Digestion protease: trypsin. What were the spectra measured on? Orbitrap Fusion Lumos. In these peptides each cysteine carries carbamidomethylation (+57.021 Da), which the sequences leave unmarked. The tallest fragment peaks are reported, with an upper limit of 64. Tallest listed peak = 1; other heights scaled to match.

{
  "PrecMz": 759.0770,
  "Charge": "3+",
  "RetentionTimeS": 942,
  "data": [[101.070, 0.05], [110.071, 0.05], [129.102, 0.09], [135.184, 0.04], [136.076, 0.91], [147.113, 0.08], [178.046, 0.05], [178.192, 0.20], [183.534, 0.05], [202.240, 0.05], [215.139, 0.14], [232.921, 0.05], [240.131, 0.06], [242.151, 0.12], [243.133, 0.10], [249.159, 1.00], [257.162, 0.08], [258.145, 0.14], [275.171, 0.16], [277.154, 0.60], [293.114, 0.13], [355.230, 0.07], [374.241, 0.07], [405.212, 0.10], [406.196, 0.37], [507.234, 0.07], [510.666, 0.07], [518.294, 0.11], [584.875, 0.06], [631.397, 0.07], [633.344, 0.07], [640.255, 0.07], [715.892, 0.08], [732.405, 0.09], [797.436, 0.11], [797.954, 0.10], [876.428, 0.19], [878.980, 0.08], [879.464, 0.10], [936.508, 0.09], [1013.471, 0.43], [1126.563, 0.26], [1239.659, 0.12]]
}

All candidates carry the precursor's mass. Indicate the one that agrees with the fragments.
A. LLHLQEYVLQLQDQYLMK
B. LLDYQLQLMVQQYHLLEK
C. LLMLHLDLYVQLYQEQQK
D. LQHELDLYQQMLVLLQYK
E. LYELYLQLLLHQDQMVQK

E, i.e. LYELYLQLLLHQDQMVQK.

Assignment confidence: 0.99
Fragment ions: a2 at 249.159 | immonium Y at 136.076 | b2 at 277.154 | y8 at 1013.471 | b3 at 406.196 | y9 at 1126.563 | y7 at 876.428 | y2 at 275.171 | int EL-CO at 215.139 | y2-NH3 at 258.145 | int YE at 293.114 | int LQ at 242.151 | y10 at 1239.659 | y13 2+ at 797.436 | int LYLQ at 518.294 | int EL at 243.133 | int YLQ at 405.212 | y1-H2O at 129.102 | y1 at 147.113 | y14 2+ at 878.980 | y2-H2O at 257.162 | y3 at 374.241 | y5 at 633.344 | immonium Q at 101.070 | immonium H at 110.071